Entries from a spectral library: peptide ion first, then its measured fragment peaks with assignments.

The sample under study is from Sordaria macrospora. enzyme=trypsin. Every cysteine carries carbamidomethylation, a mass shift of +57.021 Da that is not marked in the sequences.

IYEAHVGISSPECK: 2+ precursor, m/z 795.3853
110.069 / 15
129.102 / 8 y1-18
130.086 / 5 y1-17
133.043 / 5 imm C(cam)
136.076 / 11 imm Y
147.113 / 7 y1
178.134 / 3
181.109 / 2 internal-AH-28
209.104 / 8 internal-AH
209.139 / 5 internal-HV-28
227.103 / 4 internal-PE
237.134 / 6 internal-HV
249.160 / 27 a2
277.154 / 19 b2
289.132 / 6 y2-18
290.116 / 3 y2-17
293.113 / 4 internal-YE
307.143 / 40 y2
308.173 / 5 internal-AHV
338.145 / 7 internal-EAH
364.148 / 4 internal-YEA
387.132 / 6 internal-PEC
406.197 / 12 b3
418.173 / 4 y3-18
437.213 / 3 internal-EAHV
477.235 / 4 b4
498.236 / 2
501.208 / 6 internal-YEAH
515.229 / 3 y4-18
533.239 / 43 y4
557.272 / 16 y10(2+)
586.298 / 27 a5
592.789 / 7 y11(2+)
600.278 / 7
607.322 / 2
614.293 / 35 b5
620.271 / 13 y5
648.305 / 4 y12-18(2+)
657.310 / 7 y12(2+)
685.370 / 10 a6
707.302 / 27 y6
713.364 / 41 b6
738.844 / 12 y13(2+)
770.384 / 16 b7
786.392 / 5
807.399 / 3
820.390 / 7 y7
855.472 / 4 a8
859.396 / 4 y8-18
877.408 / 100 y8
883.465 / 15 b8
952.489 / 3 b9-18
970.495 / 4 b9
976.480 / 55 y9
1021.514 / 5
1039.518 / 8 b10-18
1057.533 / 7 b10
1113.534 / 30 y10
1184.573 / 14 y11
1255.631 / 3 a12
1283.627 / 13 b12
1313.620 / 14 y12
1443.650 / 3 b13
1476.684 / 3 y13
Conf.: confident

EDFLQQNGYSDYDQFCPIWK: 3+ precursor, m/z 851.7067
183.149 / 14 internal-PI-28
193.097 / 5
203.066 / 6 internal-SD
211.144 / 7 internal-PI
227.066 / 12 b2-18
240.097 / 6
242.149 / 8 internal-LQ
244.093 / 10 internal-DQ
245.077 / 31 b2
251.102 / 14 internal-YS
257.124 / 6 internal-QQ
261.160 / 5 internal-FL
279.097 / 12 internal-DY
288.170 / 6
298.154 / 5
308.106 / 6 internal-FC
315.179 / 4 y2-18
316.164 / 5 y2-17
333.192 / 62 y2
335.135 / 7 internal-NGY
346.139 / 8
354.141 / 3
371.173 / 19 internal-CPI
374.135 / 13 b3-18
389.220 / 4 internal-FLQ
391.160 / 3 internal-DQF
392.145 / 44 b3
397.222 / 7 internal-PIW
400.160 / 3
407.157 / 3 internal-YDQ
411.161 / 13
418.171 / 3
419.139 / 4
446.167 / 3
459.222 / 13
477.232 / 3 a4
481.155 / 7 internal-SDYD
481.237 / 3 y7-17(2+)
487.215 / 11 b4-18
505.228 / 16 b4
543.329 / 100 y4
574.227 / 5
633.289 / 12 b5
648.235 / 4
665.248 / 3
685.345 / 3
686.329 / 8 y5-17
703.360 / 63 y5
743.325 / 5 b6-18
761.341 / 10 b6
914.389 / 10 b8-18
932.396 / 10 b8
961.460 / 33 y7-17
978.491 / 27 y7
1076.483 / 7 y8-17
1077.460 / 3 b9-18
1078.442 / 4 b9-17
1093.509 / 47 y8
1095.476 / 4 b9
1256.584 / 12 y9
1257.572 / 10
1371.576 / 10
1441.616 / 4 y11-17
1458.620 / 19 y11
Conf.: confident

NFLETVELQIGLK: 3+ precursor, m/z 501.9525
120.079 / 16 imm F
129.102 / 12 y1-18
130.086 / 9 y1-17
147.113 / 24 y1
173.128 / 8 internal-TV-28
175.086 / 3
197.128 / 13
201.124 / 4 internal-TV
213.087 / 6
215.139 / 9 internal-LE-28
217.097 / 7
225.123 / 7 internal-LE-18
229.117 / 4 internal-VE
233.164 / 5 internal-FL-28
234.123 / 38 a2
242.149 / 15 internal-LQ
243.133 / 13 internal-LE
259.122 / 4
260.196 / 9 y2
261.160 / 5 internal-FL
262.118 / 30 b2
294.144 / 5
301.814 / 10
313.154 / 4
316.164 / 4
317.218 / 55 y3
326.169 / 12 internal-LET-18
330.173 / 6
336.224 / 3 y6(2+)
341.147 / 3
344.181 / 14 internal-LET
353.181 / 19 internal-ELQ-18
357.192 / 5 b3-18
358.176 / 5 b3-17
371.192 / 6 internal-ELQ
375.202 / 42 b3
390.202 / 3 internal-FLE
412.252 / 6 internal-LQIG
429.251 / 3
430.302 / 54 y4
473.240 / 4
504.243 / 13 b4
523.290 / 4
540.352 / 12
541.337 / 31 y5-17
558.361 / 33 y5
560.272 / 4
570.254 / 5
577.293 / 4 a5
587.281 / 25 b5-18
588.272 / 5
605.293 / 18 b5
623.302 / 3
636.407 / 3
669.320 / 3
671.443 / 71 y6
686.346 / 10 b6-18
704.354 / 4 b6
782.476 / 27 y7-18
783.464 / 6 y7-17
800.487 / 100 y7
815.397 / 3 b7-18
899.551 / 7 y8
1000.601 / 10 y9
Conf.: confident

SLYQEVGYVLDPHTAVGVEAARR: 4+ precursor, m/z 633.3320
175.119 / 3 y1
181.097 / 6
183.113 / 1 b2-18
193.098 / 4 internal-GY-28
201.123 / 14 b2
211.107 / 1
221.091 / 5 internal-GY
235.119 / 5 internal-PH
235.143 / 1
240.099 / 1 internal-QE-18
258.109 / 3 internal-QE
275.103 / 3
292.129 / 14 internal-YQ
319.164 / 1
320.160 / 7 internal-VGY
364.186 / 2 b3
397.170 / 2
421.167 / 5
431.193 / 1
457.228 / 1
515.294 / 4 y10(2+)
532.244 / 1
548.270 / 1
560.233 / 1
621.285 / 2 b5
690.363 / 2
717.378 / 1
746.907 / 3
877.468 / 1 y16(2+)
877.972 / 3
886.431 / 1
906.479 / 6
955.492 / 1
956.004 / 4
1020.532 / 3
1166.638 / 5 y11
1245.685 / 6 y12-18
1263.689 / 100 y12
1378.715 / 11 y13
1491.804 / 20 y14
1590.871 / 21 y15
1810.947 / 15 y17
2431.630 / 1
Conf.: confident